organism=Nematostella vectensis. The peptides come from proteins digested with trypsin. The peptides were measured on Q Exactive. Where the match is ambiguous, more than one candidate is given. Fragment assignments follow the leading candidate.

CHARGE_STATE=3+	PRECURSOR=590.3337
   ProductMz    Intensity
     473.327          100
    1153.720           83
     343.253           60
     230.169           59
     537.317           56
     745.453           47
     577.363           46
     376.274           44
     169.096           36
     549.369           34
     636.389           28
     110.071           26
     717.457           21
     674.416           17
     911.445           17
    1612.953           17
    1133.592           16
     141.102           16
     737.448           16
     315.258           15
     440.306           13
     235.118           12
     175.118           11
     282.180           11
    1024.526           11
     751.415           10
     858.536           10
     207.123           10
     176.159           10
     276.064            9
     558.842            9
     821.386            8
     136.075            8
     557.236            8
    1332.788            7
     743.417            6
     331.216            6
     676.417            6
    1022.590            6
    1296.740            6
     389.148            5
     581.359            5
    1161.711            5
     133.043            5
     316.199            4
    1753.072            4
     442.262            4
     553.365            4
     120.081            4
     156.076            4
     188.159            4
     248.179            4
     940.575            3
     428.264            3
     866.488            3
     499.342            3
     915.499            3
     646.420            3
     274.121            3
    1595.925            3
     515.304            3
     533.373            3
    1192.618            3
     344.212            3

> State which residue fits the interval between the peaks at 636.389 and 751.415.
The difference is 115.026, which corresponds to aspartate (D), residue mass 115.027.

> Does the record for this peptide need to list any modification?
Yes, the following: a TMT 6/10/11-plex tag on the N-terminus, carbamidomethylation on C7 and a TMT 6/10/11-plex tag on K11.

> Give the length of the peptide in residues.
Its length is 11 residues.

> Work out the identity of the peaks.
y1 +K(tmt): 376.274
y2 +P: 473.327
y3 +Y: 636.389
y4 +D: 751.415
y5 +C(cam): 911.445
y6 +L: 1024.526
y8 +PA: 1192.618
b1 +(tmt)-I: 343.253
b2 +P: 440.306
b3 +H: 577.363
b4 +P: 674.416
b5 +A: 745.453
b6 +L: 858.536
b8 +C(cam)D: 1133.592
a1: 315.258
a3: 549.369
a4: 646.420
a5: 717.457
int PA-28: 141.102
int PA: 169.096
int PH-28: 207.123
int PH: 235.118
int LC(cam): 274.121
int C(cam)D: 276.064
int PAL: 282.180
int LC(cam)D: 389.148
int PALC(cam)D: 557.236
imm. H: 110.071
imm. C(cam): 133.043
imm. Y: 136.075
tag ion: 230.169

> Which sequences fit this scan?
(tmt)-IPHPALC(cam)DYPK(tmt)
Probability: 0.99

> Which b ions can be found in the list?
b1, b2, b3, b4, b5, b6 and b8.